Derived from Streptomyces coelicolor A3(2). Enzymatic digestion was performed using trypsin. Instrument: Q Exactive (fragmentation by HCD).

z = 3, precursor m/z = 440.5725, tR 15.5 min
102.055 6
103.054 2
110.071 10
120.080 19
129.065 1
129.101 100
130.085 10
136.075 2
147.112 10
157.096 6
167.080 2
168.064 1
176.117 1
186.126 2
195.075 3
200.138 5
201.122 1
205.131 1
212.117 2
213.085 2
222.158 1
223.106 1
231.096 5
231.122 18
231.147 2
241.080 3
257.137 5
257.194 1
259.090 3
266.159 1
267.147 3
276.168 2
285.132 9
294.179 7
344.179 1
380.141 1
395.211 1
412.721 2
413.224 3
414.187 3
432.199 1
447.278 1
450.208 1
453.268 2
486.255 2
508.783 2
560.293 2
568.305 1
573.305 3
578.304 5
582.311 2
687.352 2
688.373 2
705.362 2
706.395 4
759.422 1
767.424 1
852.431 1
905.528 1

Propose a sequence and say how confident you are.
GVEEAKKHFFK [0.99]

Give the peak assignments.
102.055: Imm-E, 110.071: Imm-H, 120.080: Imm-F, 129.101: a2, 130.085: y1-NH3, 147.112: y1, 157.096: b2, 200.138: int. AK, 231.096: int. EE-CO, 241.080: int. EE-H2O, 257.137: int. HF-CO, 257.194: int. KK, 259.090: int. EE, 266.159: int. KH, 276.168: y2-H2O, 285.132: int. HF, 294.179: y2, 413.224: int. KHF, 432.199: int. HFF, 453.268: y7²⁺, 508.783: y8-H2O²⁺, 560.293: y4-H2O, 573.305: y9-H2O²⁺, 578.304: y4, 582.311: y9²⁺, 706.395: y5, 905.528: y7

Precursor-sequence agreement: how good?
Against the calculated m/z of 440.5751, the error is -5.8 ppm.

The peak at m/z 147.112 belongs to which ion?
For m/z 147.112, the assignment is y1: the last residue (K), charge 1+.